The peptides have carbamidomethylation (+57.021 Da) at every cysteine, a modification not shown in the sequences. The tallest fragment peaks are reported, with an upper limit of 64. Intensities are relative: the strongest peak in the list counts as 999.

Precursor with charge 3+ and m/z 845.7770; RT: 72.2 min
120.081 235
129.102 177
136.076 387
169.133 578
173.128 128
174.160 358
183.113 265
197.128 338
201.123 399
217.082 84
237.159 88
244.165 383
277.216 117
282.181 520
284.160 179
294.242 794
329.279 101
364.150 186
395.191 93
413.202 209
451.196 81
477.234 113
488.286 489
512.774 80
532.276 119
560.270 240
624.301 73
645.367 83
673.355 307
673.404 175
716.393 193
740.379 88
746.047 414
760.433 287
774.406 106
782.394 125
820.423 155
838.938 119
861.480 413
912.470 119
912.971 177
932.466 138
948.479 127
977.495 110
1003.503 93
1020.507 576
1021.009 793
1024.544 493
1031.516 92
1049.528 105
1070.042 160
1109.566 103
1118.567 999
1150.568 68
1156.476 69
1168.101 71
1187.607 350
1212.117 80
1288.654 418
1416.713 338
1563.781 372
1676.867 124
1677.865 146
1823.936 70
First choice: ISVPVSEFLFQTYYTSGKPFPK
Match confidence: 99%
Also possible: none in contention
Modified residues: none
Molecular formula: C123H179N25O33
Calculated mass: 2534.3097 Da
Error: -0.2 ppm
Intensity explained: 78%
Source protein: Secreted aspartic protease 5 (SAP5, P43094)
Protein positions: 348-369
Organism: Candida albicans
Neutral mass: 2534.309 Da
Stretches of unproven order: I1-S2, S6-E7, G17-K18, P19-F20, P21-K22
Peak annotations:
mz,ion
120.081,imm F
129.102,y(1)-H2O
136.076,imm Y
169.133,int VP-CO
173.128,a(2)
183.113,b(2)-H2O
197.128,int VP
201.123,b(2)
217.082,int SE
244.165,y(2)
282.181,b(3)-H2O
284.160,int SVP
364.150,int SEF
413.202,int PVSE
477.234,int SEFL
488.286,y(4)
512.774,y(9)^2
560.270,int PVSEF
673.355,int PVSEFL
673.404,y(6)
746.047,y(19)^3
760.433,y(7)
782.394,y(13)^2
838.938,y(14)^2
861.480,y(8)
912.470,y(15)^2
912.971,y(15)^2 M+1
1020.507,y(17)^2
1021.009,y(17)^2 M+1
1024.544,y(9)
1070.042,y(18)^2
1109.566,y(19)-H2O^2
1118.567,y(19)^2
1168.101,y(20)^2
1187.607,y(10)
1288.654,y(11)
1416.713,y(12)
1563.781,y(13)
1676.867,y(14)
1677.865,y(14) M+1
1823.936,y(15)

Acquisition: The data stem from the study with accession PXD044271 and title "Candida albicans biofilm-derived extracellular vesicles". Material from Candida albicans was analysed. Conditions of this sample: strain: SC5314; material: biofilm-derived extracellular vesicles; medium: RPMI 1640 with HEPES; time: 48 h biofilm growth. Proteins were cut into peptides with trypsin. The instrument used was Q Exactive HF.